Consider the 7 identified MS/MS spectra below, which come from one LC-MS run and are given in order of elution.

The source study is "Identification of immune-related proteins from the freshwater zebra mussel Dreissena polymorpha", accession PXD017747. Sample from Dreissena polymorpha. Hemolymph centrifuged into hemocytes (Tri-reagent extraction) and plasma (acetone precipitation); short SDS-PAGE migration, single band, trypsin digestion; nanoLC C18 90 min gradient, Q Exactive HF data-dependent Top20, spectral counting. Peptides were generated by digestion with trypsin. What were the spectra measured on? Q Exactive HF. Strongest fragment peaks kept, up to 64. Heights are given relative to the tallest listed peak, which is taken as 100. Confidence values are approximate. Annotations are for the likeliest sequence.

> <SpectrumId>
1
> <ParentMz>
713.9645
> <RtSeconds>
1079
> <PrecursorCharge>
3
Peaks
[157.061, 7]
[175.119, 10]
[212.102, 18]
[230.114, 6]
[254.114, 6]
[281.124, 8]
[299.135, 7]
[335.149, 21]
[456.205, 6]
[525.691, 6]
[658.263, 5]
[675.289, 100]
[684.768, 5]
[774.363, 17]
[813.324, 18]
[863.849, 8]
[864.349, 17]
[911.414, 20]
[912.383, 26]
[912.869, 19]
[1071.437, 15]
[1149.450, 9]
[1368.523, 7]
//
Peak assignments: y1 at 175.12, b3-H2O at 212.10, b3 at 230.11, b4-H2O at 299.14, y2 at 335.15, y7++ at 456.21, y5-NH3 at 658.26, y5 at 675.29, y10++ at 684.77, y6 at 774.36, y13++ at 813.32, y14++ at 863.85, y7 at 911.41, y15++ at 912.38, y8 at 1071.44, y10 at 1368.52
Best match: AASSPTGAEC(+57.02)HC(+57.02)HVPNEC(+57.02)R
Match confidence: high
Also possible: -

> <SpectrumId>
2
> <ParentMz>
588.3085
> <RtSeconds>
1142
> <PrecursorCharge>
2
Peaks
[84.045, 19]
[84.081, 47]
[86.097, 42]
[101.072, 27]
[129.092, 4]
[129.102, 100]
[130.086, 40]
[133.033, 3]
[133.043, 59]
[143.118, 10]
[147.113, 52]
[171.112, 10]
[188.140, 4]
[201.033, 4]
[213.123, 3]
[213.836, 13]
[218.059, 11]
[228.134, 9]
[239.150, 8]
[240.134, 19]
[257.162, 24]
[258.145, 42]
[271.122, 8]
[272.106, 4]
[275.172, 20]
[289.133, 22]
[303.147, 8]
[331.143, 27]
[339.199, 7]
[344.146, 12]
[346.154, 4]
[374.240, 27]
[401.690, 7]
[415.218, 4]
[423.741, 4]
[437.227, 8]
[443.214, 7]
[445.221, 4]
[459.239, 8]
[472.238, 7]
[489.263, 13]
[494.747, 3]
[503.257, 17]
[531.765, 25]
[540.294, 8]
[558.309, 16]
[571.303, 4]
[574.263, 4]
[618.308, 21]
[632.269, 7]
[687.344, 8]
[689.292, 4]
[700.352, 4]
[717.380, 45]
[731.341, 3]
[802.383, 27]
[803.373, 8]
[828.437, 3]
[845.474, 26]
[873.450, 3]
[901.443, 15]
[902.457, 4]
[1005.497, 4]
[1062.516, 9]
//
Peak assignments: immonium E-H2O at 84.05, immonium K-NH3 at 84.08, immonium L/I at 86.10, immonium Q at 101.07, y1-H2O at 129.10, y1-NH3 at 130.09, immonium C(cam) at 133.04, a2 at 143.12, y1 at 147.11, b2 at 171.11, internal GC(+57.02) at 218.06, internal VQ at 228.13, y2-H2O at 257.16, y2-NH3 at 258.15, y2 at 275.17, internal C(+57.02)K at 289.13, a3 at 303.15, b3 at 331.14, internal VED at 344.15, internal GC(+57.02)K at 346.15, y3 at 374.24, b7++ at 401.69, internal VEDV at 443.21, internal GC(+57.02)KV at 445.22, b4 at 459.24, y4-NH3 at 472.24, y4 at 489.26, y8-NH3++ at 494.75, y8++ at 503.26, y9++ at 531.77, b5-H2O at 540.29, b5 at 558.31, y5 at 618.31, b6 at 687.34, y6-NH3 at 700.35, y6 at 717.38, b7 at 802.38, y7-NH3 at 828.44, y7 at 845.47, a8 at 873.45, b8 at 901.44, y8 at 1005.50, y9 at 1062.52
Best match: LGC(+57.02)KVEDVQK
Match confidence: high
Also possible: -

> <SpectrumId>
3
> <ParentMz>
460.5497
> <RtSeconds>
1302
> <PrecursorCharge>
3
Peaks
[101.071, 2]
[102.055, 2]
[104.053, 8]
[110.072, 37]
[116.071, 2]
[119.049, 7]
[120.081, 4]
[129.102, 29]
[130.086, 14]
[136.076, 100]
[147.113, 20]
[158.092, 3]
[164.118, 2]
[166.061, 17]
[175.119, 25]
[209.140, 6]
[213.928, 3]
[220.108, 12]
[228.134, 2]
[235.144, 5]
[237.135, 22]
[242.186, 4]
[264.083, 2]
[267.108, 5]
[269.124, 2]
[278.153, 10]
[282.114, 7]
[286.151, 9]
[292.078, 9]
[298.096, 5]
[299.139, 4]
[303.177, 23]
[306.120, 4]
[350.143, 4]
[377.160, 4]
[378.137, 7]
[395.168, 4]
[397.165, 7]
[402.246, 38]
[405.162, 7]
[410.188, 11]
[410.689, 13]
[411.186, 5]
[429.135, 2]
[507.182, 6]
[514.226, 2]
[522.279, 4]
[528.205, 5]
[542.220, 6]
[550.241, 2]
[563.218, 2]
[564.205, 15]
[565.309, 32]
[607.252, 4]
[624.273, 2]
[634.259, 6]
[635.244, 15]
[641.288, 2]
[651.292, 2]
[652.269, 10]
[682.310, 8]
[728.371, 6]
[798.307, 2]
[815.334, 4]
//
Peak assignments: a1 at 101.07, immonium E at 102.06, immonium H at 110.07, immonium Y at 136.08, y1-NH3 at 158.09, y1 at 175.12, internal VQ at 228.13, internal EH at 267.11, b5-H2O++ at 282.11, y2-NH3 at 286.15, y2 at 303.18, b3-H2O at 377.16, b3-NH3 at 378.14, b3 at 395.17, y3 at 402.25, b4-NH3 at 507.18, b5-H2O at 563.22, b5-NH3 at 564.21, y4 at 565.31, a6 at 624.27, b6-H2O at 634.26, b6-NH3 at 635.24, b6 at 652.27, y5 at 728.37, b7-NH3 at 798.31, b7 at 815.33
Best match: QEHEGAYYVQR
Match confidence: high
Also possible: -

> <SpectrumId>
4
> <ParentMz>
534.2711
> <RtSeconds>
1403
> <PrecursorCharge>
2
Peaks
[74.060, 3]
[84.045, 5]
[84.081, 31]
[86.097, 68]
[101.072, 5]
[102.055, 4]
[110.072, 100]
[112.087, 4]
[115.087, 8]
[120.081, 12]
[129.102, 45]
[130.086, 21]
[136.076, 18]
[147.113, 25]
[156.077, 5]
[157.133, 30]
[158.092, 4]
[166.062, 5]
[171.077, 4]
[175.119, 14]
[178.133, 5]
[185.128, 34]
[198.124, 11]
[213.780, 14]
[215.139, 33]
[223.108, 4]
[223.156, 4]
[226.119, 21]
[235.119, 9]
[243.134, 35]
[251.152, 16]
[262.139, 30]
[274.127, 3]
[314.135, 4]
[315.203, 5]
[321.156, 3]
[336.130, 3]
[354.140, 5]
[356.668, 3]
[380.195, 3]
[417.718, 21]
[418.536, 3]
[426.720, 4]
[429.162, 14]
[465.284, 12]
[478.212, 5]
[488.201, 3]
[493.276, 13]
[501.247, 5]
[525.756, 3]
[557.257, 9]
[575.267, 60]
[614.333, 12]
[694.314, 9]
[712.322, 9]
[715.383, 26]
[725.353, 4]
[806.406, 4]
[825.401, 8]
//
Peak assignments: immonium T at 74.06, immonium E-H2O at 84.05, immonium K-NH3 at 84.08, immonium L/I at 86.10, immonium E at 102.06, immonium H at 110.07, y1-H2O at 129.10, y1-NH3 at 130.09, y1 at 147.11, a2 at 215.14, internal IH-CO at 223.16, internal HP at 235.12, b2 at 243.13, internal IH at 251.15, y2 at 262.14, internal PTD at 314.14, y6++ at 356.67, internal EIH at 380.20, internal PTDD at 429.16, a4 at 465.28, y4 at 478.21, b4 at 493.28, p-NH3++ at 525.76, y5-H2O at 557.26, y5 at 575.27, y6-H2O at 694.31, y6 at 712.32, b7 at 806.41, y7 at 825.40
Best match: LEIHPTDDK
Match confidence: high
Also possible: -

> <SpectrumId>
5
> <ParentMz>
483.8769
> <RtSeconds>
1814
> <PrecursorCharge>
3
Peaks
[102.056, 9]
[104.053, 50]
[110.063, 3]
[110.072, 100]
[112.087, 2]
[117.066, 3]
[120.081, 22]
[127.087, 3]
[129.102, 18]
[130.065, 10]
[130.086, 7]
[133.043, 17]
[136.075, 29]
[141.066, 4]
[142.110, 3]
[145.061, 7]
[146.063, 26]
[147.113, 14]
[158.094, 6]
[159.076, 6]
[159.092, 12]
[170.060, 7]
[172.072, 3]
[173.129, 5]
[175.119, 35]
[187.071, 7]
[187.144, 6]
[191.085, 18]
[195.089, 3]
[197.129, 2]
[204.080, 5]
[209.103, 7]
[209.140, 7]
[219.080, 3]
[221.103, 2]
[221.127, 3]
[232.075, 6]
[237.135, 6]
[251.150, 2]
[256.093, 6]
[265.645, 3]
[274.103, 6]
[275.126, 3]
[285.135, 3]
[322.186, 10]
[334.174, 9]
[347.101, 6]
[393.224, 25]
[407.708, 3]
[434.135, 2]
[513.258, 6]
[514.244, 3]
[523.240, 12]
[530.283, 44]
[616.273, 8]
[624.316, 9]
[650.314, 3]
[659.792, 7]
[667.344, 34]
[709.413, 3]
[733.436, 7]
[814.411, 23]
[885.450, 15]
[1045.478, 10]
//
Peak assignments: immonium E at 102.06, immonium M at 104.05, immonium H at 110.07, immonium R-NH3 at 112.09, internal SG-CO at 117.07, immonium F at 120.08, immonium C(cam) at 133.04, internal SG at 145.06, y1-NH3 at 158.09, internal GE-CO at 159.08, y1 at 175.12, internal GE at 187.07, a2 at 191.09, internal C(+57.02)A-CO at 204.08, internal HA at 209.10, b2 at 219.08, internal C(+57.02)A at 232.08, internal SGE-H2O at 256.09, y4++ at 265.65, internal SGE at 274.10, internal HH at 275.13, internal FH at 285.14, y2 at 322.19, y5++ at 334.17, internal GEC(+57.02) at 347.10, y3 at 393.22, y6++ at 407.71, internal SGEC(+57.02) at 434.14, y4-NH3 at 513.26, y8++ at 523.24, y4 at 530.28, y10++ at 616.27, y5-NH3 at 650.31, y11++ at 659.79, y5 at 667.34, y6 at 814.41, y7 at 885.45, y8 at 1045.48
Best match: MSGEC(+57.02)AFHHAFR
Match confidence: high
Also possible: -

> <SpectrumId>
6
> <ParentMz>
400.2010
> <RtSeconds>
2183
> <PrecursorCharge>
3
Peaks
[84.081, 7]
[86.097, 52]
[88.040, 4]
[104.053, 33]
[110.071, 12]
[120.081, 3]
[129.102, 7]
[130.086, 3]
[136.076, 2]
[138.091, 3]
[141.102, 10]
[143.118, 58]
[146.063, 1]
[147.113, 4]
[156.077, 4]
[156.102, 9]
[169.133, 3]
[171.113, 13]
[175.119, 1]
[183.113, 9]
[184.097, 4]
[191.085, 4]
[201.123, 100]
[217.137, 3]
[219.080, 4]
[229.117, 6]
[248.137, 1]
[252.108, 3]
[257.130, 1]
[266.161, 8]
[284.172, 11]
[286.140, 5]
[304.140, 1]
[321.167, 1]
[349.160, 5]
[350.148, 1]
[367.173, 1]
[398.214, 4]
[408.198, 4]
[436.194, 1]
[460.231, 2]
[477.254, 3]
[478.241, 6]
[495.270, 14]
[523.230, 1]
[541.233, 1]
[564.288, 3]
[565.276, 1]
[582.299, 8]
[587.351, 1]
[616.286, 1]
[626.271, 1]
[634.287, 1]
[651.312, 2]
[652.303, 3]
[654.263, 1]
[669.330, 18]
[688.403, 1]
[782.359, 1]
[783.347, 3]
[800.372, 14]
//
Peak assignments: immonium K-NH3 at 84.08, immonium L/I at 86.10, a1 at 88.04, immonium M at 104.05, immonium H at 110.07, y1-H2O at 129.10, y1-NH3 at 130.09, internal LG-CO at 143.12, y1 at 147.11, internal LG at 171.11, internal MS-CO at 191.09, a2 at 201.12, internal MS at 219.08, b2 at 229.12, y4++ at 248.14, internal NH at 252.11, y2-H2O at 266.16, y2 at 284.17, b3 at 286.14, internal PNH at 349.16, y3 at 398.21, internal SPNH at 436.19, y4-H2O at 477.25, y4-NH3 at 478.24, y4 at 495.27, y5-H2O at 564.29, y5-NH3 at 565.28, y5 at 582.30, y6-NH3 at 652.30, y6 at 669.33, y7-H2O at 782.36, y7-NH3 at 783.35, y7 at 800.37
Best match: DLGIMSSPNHK
Match confidence: high
Also possible: -

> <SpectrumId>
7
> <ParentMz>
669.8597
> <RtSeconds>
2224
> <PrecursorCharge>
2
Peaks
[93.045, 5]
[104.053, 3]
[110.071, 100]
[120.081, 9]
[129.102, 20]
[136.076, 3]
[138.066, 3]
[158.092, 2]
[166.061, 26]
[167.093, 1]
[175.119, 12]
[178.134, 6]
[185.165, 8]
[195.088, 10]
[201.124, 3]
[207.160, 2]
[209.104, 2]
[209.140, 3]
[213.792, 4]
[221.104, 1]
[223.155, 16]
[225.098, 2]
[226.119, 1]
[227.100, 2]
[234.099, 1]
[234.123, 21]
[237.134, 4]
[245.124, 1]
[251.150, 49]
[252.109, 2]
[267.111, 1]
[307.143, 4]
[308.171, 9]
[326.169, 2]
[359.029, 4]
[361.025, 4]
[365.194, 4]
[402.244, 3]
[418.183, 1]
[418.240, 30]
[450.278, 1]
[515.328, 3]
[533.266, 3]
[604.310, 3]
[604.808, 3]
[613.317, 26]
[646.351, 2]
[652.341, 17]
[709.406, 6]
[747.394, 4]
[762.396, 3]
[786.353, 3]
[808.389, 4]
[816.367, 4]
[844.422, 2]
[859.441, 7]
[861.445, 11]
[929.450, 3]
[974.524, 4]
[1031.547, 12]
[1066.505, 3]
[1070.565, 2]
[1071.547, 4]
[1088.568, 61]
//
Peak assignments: immonium H at 110.07, y1-NH3 at 158.09, internal HG-CO at 167.09, y1 at 175.12, internal HG at 195.09, a2 at 223.16, y2-NH3 at 245.12, b2 at 251.15, internal HGG at 252.11, b3 at 308.17, b4 at 365.19, y4 at 418.24, y5 at 533.27, y12-H2O++ at 604.31, y12-NH3++ at 604.81, y12++ at 613.32, y6 at 646.35, y7 at 747.39, y8-NH3 at 844.42, y8 at 861.45, y9 at 974.52, y10 at 1031.55, y11-H2O at 1070.57, y11-NH3 at 1071.55, y11 at 1088.57
Best match: LHGGLNTLDGVSR
Match confidence: high
Also possible: -